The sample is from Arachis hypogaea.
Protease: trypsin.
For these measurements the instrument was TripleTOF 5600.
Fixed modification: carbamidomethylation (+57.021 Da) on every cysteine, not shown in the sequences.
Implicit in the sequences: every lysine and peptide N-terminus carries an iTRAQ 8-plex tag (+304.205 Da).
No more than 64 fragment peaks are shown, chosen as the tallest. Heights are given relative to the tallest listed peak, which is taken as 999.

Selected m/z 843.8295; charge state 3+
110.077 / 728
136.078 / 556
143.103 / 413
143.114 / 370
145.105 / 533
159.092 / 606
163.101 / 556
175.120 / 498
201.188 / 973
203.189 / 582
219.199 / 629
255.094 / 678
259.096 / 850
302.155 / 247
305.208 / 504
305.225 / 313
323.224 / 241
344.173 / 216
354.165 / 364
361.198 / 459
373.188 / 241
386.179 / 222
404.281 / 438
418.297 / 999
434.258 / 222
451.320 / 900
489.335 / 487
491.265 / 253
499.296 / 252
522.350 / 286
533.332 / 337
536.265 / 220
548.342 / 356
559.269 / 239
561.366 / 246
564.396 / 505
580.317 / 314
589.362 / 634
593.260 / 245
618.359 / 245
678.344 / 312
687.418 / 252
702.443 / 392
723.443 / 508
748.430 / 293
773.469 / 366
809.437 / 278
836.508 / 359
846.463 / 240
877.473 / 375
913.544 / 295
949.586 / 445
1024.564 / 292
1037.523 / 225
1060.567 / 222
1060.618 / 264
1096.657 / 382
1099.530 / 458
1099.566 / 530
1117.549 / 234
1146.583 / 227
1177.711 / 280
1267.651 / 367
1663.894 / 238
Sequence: LAYAILFPEPSTSASLLK, probability 90%
Calculated monoisotopic mass: 2528.4715 Da; Mass error: -1.9 ppm; Matched intensity: 20%; Backbone bonds with an ion: 8 of 17; From protein: Uncharacterized protein (Ahy_B03g062943, A0A444ZVY7); Residues: 52-69; Species: Arachis hypogaea; Observed mass: 2528.467 Da
Peak identities:
136.078 immonium Y
418.297 b1
451.320 y1
489.335 b2
564.396 y2
723.443 b4
836.508 b5
949.586 b6
1096.657 b7